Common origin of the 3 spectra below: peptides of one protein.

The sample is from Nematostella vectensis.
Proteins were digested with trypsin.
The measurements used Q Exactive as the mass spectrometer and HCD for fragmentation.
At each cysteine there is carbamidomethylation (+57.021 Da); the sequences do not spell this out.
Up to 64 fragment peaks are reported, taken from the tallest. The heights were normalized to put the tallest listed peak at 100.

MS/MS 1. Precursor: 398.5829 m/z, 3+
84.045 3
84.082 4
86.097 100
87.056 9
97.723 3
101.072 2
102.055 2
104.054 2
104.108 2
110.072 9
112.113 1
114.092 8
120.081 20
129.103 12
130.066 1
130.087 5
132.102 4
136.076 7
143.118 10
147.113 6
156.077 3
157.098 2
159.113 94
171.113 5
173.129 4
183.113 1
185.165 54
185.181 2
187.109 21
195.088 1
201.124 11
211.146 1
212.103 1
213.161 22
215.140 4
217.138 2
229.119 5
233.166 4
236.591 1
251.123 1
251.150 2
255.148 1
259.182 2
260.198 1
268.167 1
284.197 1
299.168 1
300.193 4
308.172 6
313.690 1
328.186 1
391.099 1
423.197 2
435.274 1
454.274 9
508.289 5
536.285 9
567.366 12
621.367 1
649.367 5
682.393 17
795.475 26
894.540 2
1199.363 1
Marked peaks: 147.113 y1, 260.198 y2, 454.274 y4, 567.366 y5, 682.393 y6, 795.475 y7, 894.540 y8, 187.109 b2, 300.193 b3, 129.103 y1-H2O, 130.087 y1-NH3, 159.113 a2, 143.118 int LG-CO, 171.113 int LG, 185.165 int VL-CO, 195.088 int GH, 201.124 int LD-CO, 213.161 int VL, 229.119 int LD, 251.150 int HL, 308.172 int LGH, 328.186 int VLD, 423.197 int DLGH, 84.082 K-NH3 immonium, 86.097 L/I immonium, 110.072 H immonium
Likeliest peptide: SVLVLDLGHLK (firm, 99%)

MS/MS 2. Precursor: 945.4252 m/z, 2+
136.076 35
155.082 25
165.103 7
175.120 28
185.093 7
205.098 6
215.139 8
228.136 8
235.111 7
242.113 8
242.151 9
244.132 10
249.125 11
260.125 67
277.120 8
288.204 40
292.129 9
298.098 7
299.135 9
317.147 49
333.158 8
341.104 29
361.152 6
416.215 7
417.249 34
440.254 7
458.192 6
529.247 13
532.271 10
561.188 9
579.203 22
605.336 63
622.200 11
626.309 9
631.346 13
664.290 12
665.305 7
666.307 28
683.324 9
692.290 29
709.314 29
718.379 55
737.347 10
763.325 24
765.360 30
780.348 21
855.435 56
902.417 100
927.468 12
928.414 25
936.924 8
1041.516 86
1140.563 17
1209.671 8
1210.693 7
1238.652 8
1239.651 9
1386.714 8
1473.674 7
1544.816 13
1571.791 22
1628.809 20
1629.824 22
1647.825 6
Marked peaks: 175.120 y1, 288.204 y2, 417.249 y3, 532.271 y4, 631.346 y5, 718.379 y6, 855.435 y7, 1041.516 y8, 277.120 b2, 622.200 b5, 626.309 y10-NH3^2, 683.324 y11-H2O^2, 249.125 a2, 936.924 precursor-NH3^2, 458.192 int DDQV
Likeliest peptide: FEDDDQVWHSVDEIR (firm, 99%)

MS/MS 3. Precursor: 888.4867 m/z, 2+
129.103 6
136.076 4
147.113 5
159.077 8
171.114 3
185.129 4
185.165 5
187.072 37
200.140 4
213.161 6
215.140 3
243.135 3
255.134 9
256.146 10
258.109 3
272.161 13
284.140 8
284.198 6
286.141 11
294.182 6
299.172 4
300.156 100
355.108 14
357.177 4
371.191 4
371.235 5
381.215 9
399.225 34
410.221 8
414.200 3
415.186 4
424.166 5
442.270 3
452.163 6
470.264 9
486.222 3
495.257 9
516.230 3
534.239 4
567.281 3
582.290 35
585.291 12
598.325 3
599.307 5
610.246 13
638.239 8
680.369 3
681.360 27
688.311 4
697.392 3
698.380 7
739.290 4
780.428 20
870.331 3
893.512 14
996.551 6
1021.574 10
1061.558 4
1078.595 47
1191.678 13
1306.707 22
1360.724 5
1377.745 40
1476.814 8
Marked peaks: 147.113 y1, 294.182 y2, 381.215 y3, 495.257 y4, 582.290 y5, 681.360 y6, 780.428 y7, 893.512 y8, 1021.574 y9, 1078.595 y10, 1191.678 y11, 1306.707 y12, 1377.745 y13, 1476.814 y14, 187.072 b2, 300.156 b3, 399.225 b4, 470.264 b5, 585.291 b6, 698.380 b7, 129.103 y1-H2O, 1061.558 y10-NH3, 1360.724 y13-NH3, 567.281 b6-H2O, 680.369 b7-H2O, 159.077 a2, 272.161 a3, 442.270 a5, 171.114 int VA, 185.129 int AL, 185.165 int LV-CO, 213.161 int LV, 284.198 int ALV, 286.141 int VAD, 299.172 int LGQ, 357.177 int ADLG, 414.200 int DLGQ
Likeliest peptide: DALVADLGQLVVSNSFK (firm, 99%)

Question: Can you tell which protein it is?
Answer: Tudor domain-containing protein (NEMVEDRAFT_v1g246510, A7SP53).